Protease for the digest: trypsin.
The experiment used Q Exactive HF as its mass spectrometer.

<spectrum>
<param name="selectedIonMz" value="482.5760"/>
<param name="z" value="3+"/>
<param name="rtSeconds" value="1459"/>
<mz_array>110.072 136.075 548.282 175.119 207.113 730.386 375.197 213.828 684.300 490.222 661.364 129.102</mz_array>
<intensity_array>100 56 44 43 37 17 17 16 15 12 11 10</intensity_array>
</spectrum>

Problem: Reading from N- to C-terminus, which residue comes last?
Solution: Arginine (R).

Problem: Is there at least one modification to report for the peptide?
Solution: No modification to report.

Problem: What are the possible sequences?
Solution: RVYELTGHDAER
Posterior probability: 99%

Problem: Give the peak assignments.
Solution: imm. H at 110.072, imm. Y at 136.075, y1 at 175.119, y3 at 375.197, y4 at 490.222, b4 at 548.282, b5 at 661.364, y6 at 684.300

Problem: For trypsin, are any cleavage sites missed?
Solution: 1 skipped, after R1.

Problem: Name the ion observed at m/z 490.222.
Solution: The ion y4 gives the peak at m/z 490.222; it corresponds to the last 4 residues (DAER), charge 1+.

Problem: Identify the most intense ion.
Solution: At m/z 110.072 the ion is imm. H, which denotes the immonium ion of histidine.